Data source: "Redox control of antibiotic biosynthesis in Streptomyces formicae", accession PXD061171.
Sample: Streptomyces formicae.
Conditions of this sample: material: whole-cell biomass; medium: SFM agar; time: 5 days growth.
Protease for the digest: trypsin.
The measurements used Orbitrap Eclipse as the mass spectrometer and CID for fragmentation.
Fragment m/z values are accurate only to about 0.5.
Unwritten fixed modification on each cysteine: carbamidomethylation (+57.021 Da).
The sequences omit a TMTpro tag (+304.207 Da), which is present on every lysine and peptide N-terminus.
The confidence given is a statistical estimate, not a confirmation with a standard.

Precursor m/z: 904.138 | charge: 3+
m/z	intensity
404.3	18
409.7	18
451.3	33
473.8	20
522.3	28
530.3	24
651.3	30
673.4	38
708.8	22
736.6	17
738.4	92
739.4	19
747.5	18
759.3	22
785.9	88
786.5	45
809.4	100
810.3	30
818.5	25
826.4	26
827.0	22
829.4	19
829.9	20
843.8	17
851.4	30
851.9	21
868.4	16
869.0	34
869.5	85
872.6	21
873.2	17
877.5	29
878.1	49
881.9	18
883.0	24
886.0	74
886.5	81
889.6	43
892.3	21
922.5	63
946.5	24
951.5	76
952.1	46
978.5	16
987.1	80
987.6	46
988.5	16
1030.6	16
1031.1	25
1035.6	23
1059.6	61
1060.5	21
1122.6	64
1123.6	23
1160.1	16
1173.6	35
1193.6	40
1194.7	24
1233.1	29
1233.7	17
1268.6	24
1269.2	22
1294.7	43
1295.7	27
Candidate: VTAGNAAGLNDGATASLIASEEFAR (confidence 99%)
PTMs: only the fixed ones | Calculated monoisotopic mass: 2709.3894 Da | Intensity explained: 62% | Backbone bonds with an ion: 20 of 24 | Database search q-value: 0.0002 | Protein: 3-ketoacyl-CoA thiolase (KY5_6198c, A0A291QI74) | Species: Streptomyces formicae
Fragment ions:
404.3  b1+
522.3  y4+
651.3  y5+
673.4  b12++
708.8  b13++
738.4  y6+
739.4  y6+ M+1
747.5  b5+
759.3  b14++
785.9  b15-H2O++
809.4  y7+
810.3  y7+ M+1
818.5  b6+
826.4  y16++
883.0  y17++
886.0  b17-H2O++
889.6  b7+
922.5  y8+
946.5  b8+
951.5  b18++
987.1  b19++
1030.6  b20++ or y21-H2O++
1035.6  y9+
1059.6  b9+
1060.5  b9+ M+1
1122.6  y10+
1123.6  y10+ M+1
1160.1  b22++
1173.6  b10+
1193.6  y11+
1194.7  y11+ M+1
1233.1  b23++
1268.6  b24++
1294.7  y12+
1295.7  y12+ M+1